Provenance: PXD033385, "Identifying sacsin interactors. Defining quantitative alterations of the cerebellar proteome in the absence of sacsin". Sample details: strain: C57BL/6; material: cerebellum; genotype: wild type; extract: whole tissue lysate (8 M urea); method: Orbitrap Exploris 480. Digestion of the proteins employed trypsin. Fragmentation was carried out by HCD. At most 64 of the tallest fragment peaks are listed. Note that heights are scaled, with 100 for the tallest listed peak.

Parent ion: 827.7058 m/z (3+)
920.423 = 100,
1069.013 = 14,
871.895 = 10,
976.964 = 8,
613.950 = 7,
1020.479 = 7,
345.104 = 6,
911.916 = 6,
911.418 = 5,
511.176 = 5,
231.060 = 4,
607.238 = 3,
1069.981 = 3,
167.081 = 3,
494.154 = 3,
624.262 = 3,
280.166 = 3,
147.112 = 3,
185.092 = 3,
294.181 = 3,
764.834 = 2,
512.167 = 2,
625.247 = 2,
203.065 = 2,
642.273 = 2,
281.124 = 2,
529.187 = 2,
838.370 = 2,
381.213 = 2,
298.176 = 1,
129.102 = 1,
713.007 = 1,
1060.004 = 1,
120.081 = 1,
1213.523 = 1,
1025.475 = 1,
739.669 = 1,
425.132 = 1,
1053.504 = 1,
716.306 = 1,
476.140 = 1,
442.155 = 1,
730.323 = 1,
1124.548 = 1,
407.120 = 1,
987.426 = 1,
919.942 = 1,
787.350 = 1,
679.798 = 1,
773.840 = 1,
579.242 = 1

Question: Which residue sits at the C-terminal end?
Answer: K, lysine.

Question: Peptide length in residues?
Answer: It contains 22 residues.

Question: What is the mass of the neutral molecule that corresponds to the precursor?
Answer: Using (m/z − 1.00728) × 3, the mass is 2480.096 Da.

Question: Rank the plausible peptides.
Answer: DDNPSLPPFERPEAEAMCTSFK (99%)

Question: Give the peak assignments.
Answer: [(147.112, "y1"), (294.181, "y2"), (381.213, "y3"), (716.306, "y6"), (787.350, "y7"), (987.426, "y9"), (1213.523, "y11"), (871.895, "y15(2+)"), (920.423, "y16(2+)"), (976.964, "y17(2+)"), (1020.479, "y18(2+)"), (1069.013, "y19(2+)"), (713.007, "y19(3+)"), (231.060, "b2"), (345.104, "b3"), (442.155, "b4"), (529.187, "b5"), (642.273, "b6"), (129.102, "y1-18"), (911.418, "y16-18(2+)"), (911.916, "y16-17(2+)"), (1060.004, "y19-18(2+)"), (425.132, "b4-17"), (511.176, "b5-18"), (512.167, "b5-17"), (624.262, "b6-18"), (625.247, "b6-17"), (203.065, "a2"), (167.081, "PS-18 internal"), (185.092, "PS internal"), (280.166, "PSL-18 internal"), (298.176, "PSL internal"), (120.081, "immonium F")]